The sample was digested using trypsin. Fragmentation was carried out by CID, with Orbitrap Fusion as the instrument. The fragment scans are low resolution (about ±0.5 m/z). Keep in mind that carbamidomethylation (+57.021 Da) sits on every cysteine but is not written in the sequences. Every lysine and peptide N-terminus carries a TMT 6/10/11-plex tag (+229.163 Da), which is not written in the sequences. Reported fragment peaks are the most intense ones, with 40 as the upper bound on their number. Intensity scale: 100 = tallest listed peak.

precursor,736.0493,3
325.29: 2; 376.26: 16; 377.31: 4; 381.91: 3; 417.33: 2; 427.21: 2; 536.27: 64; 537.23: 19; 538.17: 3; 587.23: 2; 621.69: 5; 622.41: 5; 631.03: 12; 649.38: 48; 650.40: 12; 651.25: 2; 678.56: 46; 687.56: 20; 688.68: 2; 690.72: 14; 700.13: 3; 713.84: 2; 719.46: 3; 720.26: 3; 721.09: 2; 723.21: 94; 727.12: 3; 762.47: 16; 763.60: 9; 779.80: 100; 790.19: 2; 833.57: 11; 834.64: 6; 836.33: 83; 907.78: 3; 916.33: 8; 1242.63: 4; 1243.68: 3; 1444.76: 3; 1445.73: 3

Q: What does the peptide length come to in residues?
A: A total of 14 residues.

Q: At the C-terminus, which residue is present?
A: The residue is lysine (K).

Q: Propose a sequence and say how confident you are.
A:
- YMYNQEDSLAIICK	99%

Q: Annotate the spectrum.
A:
* 376.26 = y1
* 377.31 = y1 M+1
* 381.91 = y4++
* 536.27 = y2
* 537.23 = y2 M+1
* 587.23 = b7++
* 621.69 = b8-H2O++
* 631.03 = b8++ or y9-NH3++
* 649.38 = y3
* 650.40 = y3 M+1
* 678.56 = b9-H2O++
* 687.56 = b9++
* 713.84 = b10-H2O++
* 723.21 = b10++
* 762.47 = y4
* 763.60 = y4 M+1
* 779.80 = b11++
* 833.57 = y5
* 834.64 = y5 M+1
* 836.33 = b12++
* 1444.76 = b10
* 1445.73 = b10 M+1

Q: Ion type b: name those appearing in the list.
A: b7, b9, b10, b11 and b12.